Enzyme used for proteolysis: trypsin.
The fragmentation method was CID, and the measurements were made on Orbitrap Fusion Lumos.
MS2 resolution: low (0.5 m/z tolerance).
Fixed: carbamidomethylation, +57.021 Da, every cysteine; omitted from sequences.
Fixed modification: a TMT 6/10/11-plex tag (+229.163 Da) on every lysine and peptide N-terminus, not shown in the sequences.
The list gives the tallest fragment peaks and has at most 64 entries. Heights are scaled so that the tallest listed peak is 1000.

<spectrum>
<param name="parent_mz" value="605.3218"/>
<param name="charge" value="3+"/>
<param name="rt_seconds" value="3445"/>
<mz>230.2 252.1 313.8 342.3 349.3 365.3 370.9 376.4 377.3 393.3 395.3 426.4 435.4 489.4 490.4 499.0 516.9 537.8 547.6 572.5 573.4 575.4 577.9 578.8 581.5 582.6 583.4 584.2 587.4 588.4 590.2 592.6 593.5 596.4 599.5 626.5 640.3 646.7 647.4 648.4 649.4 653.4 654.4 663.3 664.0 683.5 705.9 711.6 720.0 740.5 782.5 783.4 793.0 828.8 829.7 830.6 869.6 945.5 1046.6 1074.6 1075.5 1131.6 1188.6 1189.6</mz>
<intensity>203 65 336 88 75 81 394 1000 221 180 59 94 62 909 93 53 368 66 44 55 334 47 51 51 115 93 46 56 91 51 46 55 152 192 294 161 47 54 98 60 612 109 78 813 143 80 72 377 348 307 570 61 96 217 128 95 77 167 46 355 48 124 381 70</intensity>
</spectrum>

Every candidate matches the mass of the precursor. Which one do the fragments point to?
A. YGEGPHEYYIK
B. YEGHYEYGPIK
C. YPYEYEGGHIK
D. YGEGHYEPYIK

Option C: YPYEYEGGHIK. Tally of matched b and y ions: 10 for A, 8 for B, 22 for C and 9 for D.

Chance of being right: 0.99
Peaks accounted for: y1 (376.4); y2 (489.4); b9^2+ or y9^2+ (663.3); b4 (782.5); y5^2+ (370.9); b8 (1188.6); y10^2+ (711.6); y7^2+ (516.9); b6 (1074.6); b10^2+ (720.0); y3^2+ (313.8); y5 (740.5); prec-H2O^3+ (599.5); y1 M+1 (377.3); b1 (393.3); b5 (945.5); y3 (626.5); b7 (1131.6); y8^2+ (581.5); b3 (653.4); y6-H2O^2+ (426.4); y4^2+ (342.3); a1 (365.3); y4 (683.5); y6 (869.6); b8 M+1 (1189.6); b6^2+ (537.8); y6^2+ (435.4); b4 M+1 (783.4); y8-H2O^2+ (572.5); b6 M+1 (1075.5)